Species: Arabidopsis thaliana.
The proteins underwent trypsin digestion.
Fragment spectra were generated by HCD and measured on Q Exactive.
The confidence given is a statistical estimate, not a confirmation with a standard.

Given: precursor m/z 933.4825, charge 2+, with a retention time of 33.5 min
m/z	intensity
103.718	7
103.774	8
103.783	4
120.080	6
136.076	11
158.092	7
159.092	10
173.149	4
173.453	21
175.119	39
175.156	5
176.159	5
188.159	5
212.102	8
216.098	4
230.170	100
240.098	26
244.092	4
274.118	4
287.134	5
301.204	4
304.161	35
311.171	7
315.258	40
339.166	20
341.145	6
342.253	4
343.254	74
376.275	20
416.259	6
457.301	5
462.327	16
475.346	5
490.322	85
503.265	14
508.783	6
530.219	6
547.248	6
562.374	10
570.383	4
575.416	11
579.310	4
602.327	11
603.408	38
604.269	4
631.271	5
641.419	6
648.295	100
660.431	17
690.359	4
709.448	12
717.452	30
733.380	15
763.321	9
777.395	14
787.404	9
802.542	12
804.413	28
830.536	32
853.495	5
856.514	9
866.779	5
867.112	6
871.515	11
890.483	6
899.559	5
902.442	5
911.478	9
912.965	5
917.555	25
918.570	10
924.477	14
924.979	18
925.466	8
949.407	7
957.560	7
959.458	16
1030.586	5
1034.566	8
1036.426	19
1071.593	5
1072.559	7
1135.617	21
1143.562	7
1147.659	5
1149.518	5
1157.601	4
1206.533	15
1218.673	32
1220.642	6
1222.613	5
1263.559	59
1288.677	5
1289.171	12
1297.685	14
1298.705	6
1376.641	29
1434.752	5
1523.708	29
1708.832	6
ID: [TMT6plex]-LFIGGISWDTNEER
Confidence in the match: 0.99
Not ruled out: n/a
Modified residues: a TMT 6/10/11-plex tag on the N-terminus | Calculated mass: 1864.9522 Da | Error: -0.9 ppm | Backbone bonds with an ion: 12 of 13 | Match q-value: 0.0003 | Residues whose order the peaks leave open: N11-E12
Peak annotations:
175.119 → y1
304.161 → y2
547.248 → y4
648.295 → y5
763.321 → y6
949.407 → y7
1036.426 → y8
1149.518 → y9
1206.533 → y10
1263.559 → y11
1376.641 → y12
1523.708 → y13
343.254 → b1
490.322 → b2
603.408 → b3
660.431 → b4
717.452 → b5
830.536 → b6
917.555 → b7
1218.673 → b9
158.092 → y1-NH3
287.134 → y2-NH3
530.219 → y4-NH3
631.271 → y5-NH3
899.559 → b7-H2O
315.258 → a1
462.327 → a2
575.416 → a3
802.542 → a6
924.477 → parent-H2O(2+)
924.979 → parent-NH3(2+)
216.098 → internal-TN
244.092 → internal-NE
274.118 → internal-SW
120.080 → F immonium
159.092 → W immonium
230.170 → intact tag